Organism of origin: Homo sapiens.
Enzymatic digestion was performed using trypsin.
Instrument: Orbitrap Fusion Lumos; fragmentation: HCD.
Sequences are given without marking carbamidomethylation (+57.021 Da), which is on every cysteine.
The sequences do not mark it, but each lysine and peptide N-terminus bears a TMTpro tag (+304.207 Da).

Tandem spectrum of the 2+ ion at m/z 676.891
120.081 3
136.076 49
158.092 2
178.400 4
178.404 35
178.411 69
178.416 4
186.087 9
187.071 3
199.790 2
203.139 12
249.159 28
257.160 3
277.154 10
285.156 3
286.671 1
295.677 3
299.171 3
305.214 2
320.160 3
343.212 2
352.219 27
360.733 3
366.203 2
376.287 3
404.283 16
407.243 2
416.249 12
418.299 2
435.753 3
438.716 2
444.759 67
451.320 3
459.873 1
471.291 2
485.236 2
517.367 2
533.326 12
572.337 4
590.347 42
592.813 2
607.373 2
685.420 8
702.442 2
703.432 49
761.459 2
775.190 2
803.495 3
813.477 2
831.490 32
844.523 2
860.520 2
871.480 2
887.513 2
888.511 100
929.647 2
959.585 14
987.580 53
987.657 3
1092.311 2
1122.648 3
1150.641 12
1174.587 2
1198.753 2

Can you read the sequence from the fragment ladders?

Charge 2+ and m/z 676.891 put the neutral mass of the precursor at 1351.767 Da.

Start at 1.007 (a proton) and follow the b series from the N-terminus:
b1 404.283: +403.276 = V with the terminal +304.21
b2 533.326: +129.043 = E
b3 590.347: +57.021 = G
b4 703.432: +113.085 = L/I
b5 831.490: +128.058 = Q
b6 888.511: +57.021 = G
b7 987.580: +99.069 = V
b8 1150.641: +163.061 = Y
The whole peptide (MH+ - H2O) lies 184.12 above the last b ion, matching a gap that fits A + L/I (order open)

That gives VEGLQGVY[184.12]; these steps do not settle the rest. Leu and Ile weigh the same, so both are written L.

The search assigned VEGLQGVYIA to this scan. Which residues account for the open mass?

IA accounts for the 184.12 gap (calc. 184.121).
The peptide's calculated mass is 1351.767 Da.

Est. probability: 0.99
Peak identities: y2 +IA (203.139); y3 +Y (366.203); b1 +V (404.283); b2 +E (533.326); b3 +G (590.347); b4 +L (703.432); b5 +Q (831.490); b6 +G (888.511); b7 +V (987.580); b8 +Y (1150.641); b3-H2O (572.337); b4-H2O (685.420); b5-H2O (813.477); b6-NH3 (871.480); a1 (376.287); a5 (803.495); a6 (860.520); a7 (959.585); a8 (1122.648); internal-QG-CO (158.092); internal-QG (186.087); internal-EG (187.071); internal-YI-CO (249.159); internal-YI (277.154); internal-QGV (285.156); internal-GLQ (299.171); internal-GVY (320.160); imm. Y (136.076); cleaved tag (305.214)